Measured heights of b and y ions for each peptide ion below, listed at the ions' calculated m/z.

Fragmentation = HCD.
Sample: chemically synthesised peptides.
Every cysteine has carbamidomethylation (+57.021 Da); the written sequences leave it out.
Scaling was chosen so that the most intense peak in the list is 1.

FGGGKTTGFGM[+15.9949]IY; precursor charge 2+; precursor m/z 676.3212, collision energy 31
182.081 : 0.345 <y1> | 205.097 : 0.283 <b2> | 262.119 : 0.098 <b3> | 295.165 : 0.597 <y2> | 319.140 : 0.067 <b4> | 353.680 : 0.010 <b8^2>
427.214 : 0.059 <b9^2> | 442.201 : 0.056 <y3> | 447.235 : 0.169 <b5> | 455.725 : 0.463 <b10^2> | 499.222 : 0.026 <y4> | 529.242 : 0.391 <b11^2>
548.283 : 0.105 <b6> | 649.330 : 0.155 <b7> | 703.312 : 0.014 <y6> | 706.352 : 0.209 <b8> | 804.360 : 0.021 <y7> | 853.420 : 0.320 <b9>
910.442 : 1.000 <b10> | 1057.477 : 0.725 <b11> | 1090.524 : 0.022 <y10> | 1147.545 : 0.039 <y11> | 1170.561 : 0.063 <b12> | 1204.567 : 0.066 <y12>

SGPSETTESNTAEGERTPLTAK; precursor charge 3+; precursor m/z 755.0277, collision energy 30
147.113 : 0.078 <y1> | 218.150 : 0.080 <y2> | 242.114 : 0.092 <b3> | 319.198 : 0.108 <y3> | 329.146 : 0.061 <b4> | 458.188 : 0.086 <b5>
529.334 : 0.066 <y5> | 559.236 : 0.037 <b6> | 694.362 : 0.058 <y13^2> | 737.878 : 0.269 <y14^2> | 802.400 : 0.230 <y15^2> | 852.924 : 0.542 <y16^2>
903.447 : 1.000 <y17^2> | 967.969 : 0.384 <y18^2> | 972.547 : 0.043 <y9> | 1011.485 : 0.385 <y19^2> | 1060.011 : 0.041 <y20^2>

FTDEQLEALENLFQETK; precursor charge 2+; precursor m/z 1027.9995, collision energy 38
147.113 : 0.262 <y1> | 248.160 : 0.513 <y2> | 249.123 : 0.368 <b2> | 364.150 : 0.543 <b3> | 377.203 : 0.335 <y3> | 493.193 : 0.343 <b4>
505.262 : 0.493 <y4> | 621.251 : 0.154 <b5> | 652.330 : 1.000 <y5> | 734.336 : 0.077 <b6> | 765.414 : 0.287 <y6> | 879.457 : 0.407 <y7>
934.415 : 0.090 <b8> | 1008.500 : 0.344 <y8> | 1121.584 : 0.286 <y9> | 1192.621 : 0.383 <y10> | 1321.663 : 0.337 <y11> | 1434.747 : 0.160 <y12>

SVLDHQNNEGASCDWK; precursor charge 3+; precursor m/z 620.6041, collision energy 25
147.113 : 0.055 <y1> | 187.108 : 0.408 <b2> | 300.192 : 0.032 <b3> | 304.628 : 0.006 <y4^2> | 333.192 : 0.205 <y2> | 340.672 : 0.005 <b6^2>
348.145 : 0.083 <y5^2> | 383.663 : 0.025 <y6^2> | 397.693 : 0.016 <b7^2> | 412.174 : 0.024 <y7^2> | 415.219 : 0.006 <b4> | 448.219 : 0.042 <y3>
454.715 : 0.118 <b8^2> | 519.236 : 0.260 <b9^2> | 533.717 : 0.018 <y9^2> | 547.747 : 0.075 <b10^2> | 552.278 : 0.018 <b5> | 583.265 : 0.014 <b11^2>
590.738 : 0.005 <y10^2> | 608.250 : 0.106 <y4> | 626.781 : 0.005 <b12^2> | 654.767 : 0.005 <y11^2> | 680.336 : 0.040 <b6> | 695.282 : 0.420 <y5>
723.297 : 0.110 <y12^2> | 764.310 : 0.013 <b14^2> | 766.319 : 0.175 <y6> | 780.810 : 0.127 <y13^2> | 794.379 : 0.109 <b7> | 823.340 : 1.000 <y7>
837.352 : 0.959 <y14^2> | 886.886 : 0.016 <y15^2> | 908.422 : 0.113 <b8> | 952.383 : 0.115 <y8> | 1037.465 : 0.039 <b9> | 1066.426 : 0.036 <y9>
1094.486 : 0.033 <b10> | 1165.523 : 0.015 <b11> | 1180.469 : 0.015 <y10> | 1308.527 : 0.012 <y11>

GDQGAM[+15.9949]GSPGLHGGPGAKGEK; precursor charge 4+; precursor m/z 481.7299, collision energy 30
147.113 : 0.166 <y1> | 173.056 : 0.216 <b2> | 301.114 : 0.098 <b3> | 313.167 : 0.038 <y10^3> | 333.177 : 0.084 <y3> | 343.695 : 0.033 <y7^2>
358.136 : 0.046 <b4> | 400.717 : 0.057 <y9^2> | 402.219 : 0.338 <y13^3> | 429.173 : 0.033 <b5> | 431.230 : 0.049 <y14^3> | 450.237 : 0.119 <y15^3>
469.246 : 0.170 <y10^2> | 499.249 : 0.184 <y16^3> | 522.928 : 0.047 <y17^3> | 525.788 : 0.039 <y11^2> | 541.935 : 0.033 <y18^3> | 554.299 : 0.100 <y12^2>
576.208 : 0.026 <b6> | 602.825 : 1.000 <y13^2> | 646.341 : 0.106 <y14^2> | 674.852 : 0.579 <y15^2> | 686.383 : 0.046 <y7> | 743.405 : 0.063 <y8>
748.370 : 0.122 <y16^2> | 800.426 : 0.137 <y9> | 937.485 : 0.057 <y10>

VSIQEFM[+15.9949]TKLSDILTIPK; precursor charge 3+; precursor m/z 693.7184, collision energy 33
147.113 : 0.078 <y1> | 187.108 : 0.197 <b2> | 244.166 : 1.000 <y2> | 300.192 : 0.007 <b3> | 357.250 : 0.072 <y3> | 428.250 : 0.014 <b4>
458.297 : 0.054 <y4> | 557.293 : 0.009 <b5> | 571.381 : 0.061 <y5> | 614.879 : 0.013 <y11^2> | 684.465 : 0.061 <y6> | 688.397 : 0.031 <y12^2>
698.345 : 0.012 <b12^2> | 704.361 : 0.010 <b6> | 761.931 : 0.110 <y13^2> | 799.492 : 0.037 <y7> | 826.452 : 0.142 <y14^2> | 886.524 : 0.105 <y8>
890.482 : 0.234 <y15^2> | 947.024 : 0.081 <y16^2> | 990.540 : 0.136 <y17^2> | 999.608 : 0.094 <y9> | 1127.703 : 0.025 <y10> | 1228.751 : 0.033 <y11>

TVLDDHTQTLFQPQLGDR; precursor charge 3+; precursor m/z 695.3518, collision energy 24
175.119 : 0.017 <y1> | 201.123 : 0.179 <b2> | 290.146 : 0.008 <y2> | 294.659 : 0.002 <y5^2> | 314.207 : 0.015 <b3> | 343.185 : 0.338 <y6^2>
347.167 : 0.058 <y3> | 407.214 : 0.030 <y7^2> | 429.234 : 0.006 <b4> | 455.717 : 0.011 <b8^2> | 460.251 : 0.043 <y4> | 480.749 : 0.039 <y8^2>
506.241 : 0.073 <b9^2> | 537.291 : 0.009 <y9^2> | 544.261 : 0.002 <b5> | 562.783 : 0.092 <b10^2> | 587.814 : 0.007 <y10^2> | 588.310 : 0.030 <y5>
636.317 : 0.074 <b11^2> | 681.320 : 0.007 <b6> | 685.363 : 1.000 <y6> | 700.346 : 0.083 <b12^2> | 748.873 : 0.005 <b13^2> | 770.897 : 0.007 <y13^2>
782.368 : 0.006 <b7> | 812.902 : 0.006 <b14^2> | 813.421 : 0.162 <y7> | 828.410 : 0.019 <y14^2> | 869.444 : 0.008 <b15^2> | 885.924 : 0.044 <y15^2>
910.427 : 0.035 <b8> | 942.466 : 0.371 <y16^2> | 960.490 : 0.159 <y8> | 992.000 : 0.003 <y17^2> | 1011.474 : 0.101 <b9> | 1073.574 : 0.013 <y9>
1124.558 : 0.166 <b10> | 1174.621 : 0.009 <y10> | 1271.627 : 0.081 <b11> | 1302.680 : 0.003 <y11> | 1399.685 : 0.067 <b12> | 1403.728 : 0.002 <y12>